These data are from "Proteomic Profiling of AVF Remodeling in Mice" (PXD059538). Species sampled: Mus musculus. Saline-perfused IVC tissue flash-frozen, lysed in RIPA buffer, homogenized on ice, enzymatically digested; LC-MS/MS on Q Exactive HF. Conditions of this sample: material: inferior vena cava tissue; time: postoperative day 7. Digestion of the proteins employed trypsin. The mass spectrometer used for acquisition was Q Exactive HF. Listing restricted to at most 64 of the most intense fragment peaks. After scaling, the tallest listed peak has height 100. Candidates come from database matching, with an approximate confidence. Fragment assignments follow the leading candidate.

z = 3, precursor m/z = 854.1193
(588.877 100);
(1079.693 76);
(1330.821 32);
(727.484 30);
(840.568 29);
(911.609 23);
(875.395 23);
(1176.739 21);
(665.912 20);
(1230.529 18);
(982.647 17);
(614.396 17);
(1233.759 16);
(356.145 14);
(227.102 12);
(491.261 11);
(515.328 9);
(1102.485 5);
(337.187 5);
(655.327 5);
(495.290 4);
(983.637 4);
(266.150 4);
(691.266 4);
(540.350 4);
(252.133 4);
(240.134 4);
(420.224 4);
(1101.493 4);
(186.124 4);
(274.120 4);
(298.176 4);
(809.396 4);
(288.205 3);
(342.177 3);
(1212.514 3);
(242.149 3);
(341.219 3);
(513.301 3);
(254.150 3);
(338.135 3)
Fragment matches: y2 +LR (288.205) | y4 +NL (515.328) | y5 +V (614.396) | y6 +I (727.484) | y7 +I (840.568) | y8 +A (911.609) | y9 +A (982.647) | y10 +P (1079.693) | y10++ (540.350) | y11 +P (1176.739) | y11++ (588.877) | y12 +G (1233.759) | y13 +P (1330.821) | y13++ (665.912) | b3 +LAG (242.149) | b6 +TGL (513.301) | b9 +C[+57.0215]SD (875.395) | b11 +PE (1101.493) | b12 +E (1230.529) | b6-H2O (495.290) | b7-H2O (655.327) | b12-H2O (1212.514) | int(PE) (227.102) | int(PAA) (240.134) | int(PGP) (252.133) | int(PPA) (266.150) | int(LC[+57.0215]) (274.120) | int(PPAA) (337.187) | int(PEE-H2O) (338.135) | int(NLL) (341.219) | int(PEE) (356.145) | int(PGPPA) (420.224) | int(PGPPAA) (491.261)
Proposed peptide: LAGTGLC[+57.0215]SDPEEPGPPAAIIVNLLR
Confidence in the match: secure
Mods: carbamidomethylation on C7 | Formula: C112H186N30O36S | Monoisotopic mass: 2559.3367 Da | Intensity explained: 95% | Bonds covered: 15 of 24 | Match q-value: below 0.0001 | Precursor neutral mass: 2559.336 Da